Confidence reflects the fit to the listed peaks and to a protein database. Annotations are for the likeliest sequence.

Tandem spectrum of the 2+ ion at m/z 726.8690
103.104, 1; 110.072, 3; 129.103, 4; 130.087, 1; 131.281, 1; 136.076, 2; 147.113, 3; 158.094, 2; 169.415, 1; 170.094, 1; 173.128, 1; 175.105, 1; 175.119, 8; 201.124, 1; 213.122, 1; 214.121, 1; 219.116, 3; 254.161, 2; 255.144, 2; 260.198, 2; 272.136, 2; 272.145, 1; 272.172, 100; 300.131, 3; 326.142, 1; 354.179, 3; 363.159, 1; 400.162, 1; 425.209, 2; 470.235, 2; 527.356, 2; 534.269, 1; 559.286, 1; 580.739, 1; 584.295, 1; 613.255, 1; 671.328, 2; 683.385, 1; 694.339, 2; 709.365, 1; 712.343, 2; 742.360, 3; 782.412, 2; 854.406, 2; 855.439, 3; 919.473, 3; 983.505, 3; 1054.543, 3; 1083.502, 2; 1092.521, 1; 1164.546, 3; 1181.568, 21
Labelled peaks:
110.072: imm. H
129.103: a2
158.094: y1-NH3
175.119: y1
214.121: b3
254.161: y2-H2O
255.144: y2-NH3
272.172: y2
300.131: int. GGNA
400.162: int. HFD
470.235: b6
534.269: y4
671.328: y5
742.360: y6
782.412: b9
855.439: y7
919.473: b10
983.505: y8
1054.543: y9
1164.546: b12-NH3
1181.568: b12
Best match: VGGNAAQLAHFDPR
Assignment confidence: secure, 99%
Modified residues: none; Calculated mass: 1451.7270 Da; Precursor mass error: -2.4 ppm; Share of listed intensity explained: 77%; Bond coverage: 9 of 13; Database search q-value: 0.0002; Peptide ends: one end was not made by the enzyme; Order not fixed by the main ion series: V1-G3, N4-A5, F11-D12

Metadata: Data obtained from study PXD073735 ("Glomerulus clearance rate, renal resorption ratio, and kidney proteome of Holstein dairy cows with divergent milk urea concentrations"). Taxonomy: Bos taurus. The sample: strain: German Holstein; material: kidney cortex and medulla; medium: total mixed ration, 15% crude protein. The proteins had been digested by trypsin. Data acquired on Q Exactive HF.